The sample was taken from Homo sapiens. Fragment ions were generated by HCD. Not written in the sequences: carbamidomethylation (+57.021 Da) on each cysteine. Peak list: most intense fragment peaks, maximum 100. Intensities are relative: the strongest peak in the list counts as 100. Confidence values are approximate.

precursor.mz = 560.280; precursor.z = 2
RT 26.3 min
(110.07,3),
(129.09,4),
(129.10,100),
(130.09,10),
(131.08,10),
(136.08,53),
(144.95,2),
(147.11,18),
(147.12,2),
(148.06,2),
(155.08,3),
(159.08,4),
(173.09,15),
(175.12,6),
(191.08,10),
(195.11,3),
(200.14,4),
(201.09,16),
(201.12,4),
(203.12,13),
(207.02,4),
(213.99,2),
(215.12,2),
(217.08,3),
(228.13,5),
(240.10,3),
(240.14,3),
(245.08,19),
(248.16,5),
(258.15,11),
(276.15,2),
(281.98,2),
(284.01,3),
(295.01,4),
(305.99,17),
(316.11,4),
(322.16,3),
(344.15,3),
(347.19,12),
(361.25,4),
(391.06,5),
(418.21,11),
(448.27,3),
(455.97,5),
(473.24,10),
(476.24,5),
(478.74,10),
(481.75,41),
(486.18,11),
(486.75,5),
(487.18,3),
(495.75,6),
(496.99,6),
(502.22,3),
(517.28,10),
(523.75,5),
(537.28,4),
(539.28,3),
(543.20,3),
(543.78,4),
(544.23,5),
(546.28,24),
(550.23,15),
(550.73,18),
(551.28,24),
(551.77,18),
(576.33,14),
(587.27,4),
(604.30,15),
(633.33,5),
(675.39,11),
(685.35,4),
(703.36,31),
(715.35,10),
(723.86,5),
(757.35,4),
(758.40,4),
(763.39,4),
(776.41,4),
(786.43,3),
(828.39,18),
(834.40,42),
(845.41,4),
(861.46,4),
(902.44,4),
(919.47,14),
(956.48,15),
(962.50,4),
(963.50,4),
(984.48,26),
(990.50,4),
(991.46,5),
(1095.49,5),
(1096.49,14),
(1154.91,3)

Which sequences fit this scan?
ERMVQEAEK
Estimated confidence: very high, 99%

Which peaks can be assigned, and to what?
y(1)-H2O 129.10, y(1)-NH3 130.09, y(1) 147.11, y(2)-H2O 258.15, y(2) 276.15, y(3) 347.19, y(4) 476.24, y(8)-H2O^2 486.75, y(8)^2 495.75, prec-H2O^2 551.28, prec-NH3^2 551.77, y(5)-NH3 587.27, y(5) 604.30, y(6)-H2O 685.35, y(6) 703.36, y(7) 834.40, y(8) 990.50

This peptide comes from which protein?
Heat shock cognate 71 kDa protein (HSPA8, P11142), residues 516 to 524 (shared; other genes: 2).

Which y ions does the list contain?
y1, y2, y3, y4, y5, y6, y7 and y8.

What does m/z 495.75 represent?
The ion y(8)^2 gives the peak at m/z 495.75; it corresponds to the last 8 residues (RMVQEAEK), charge 2+.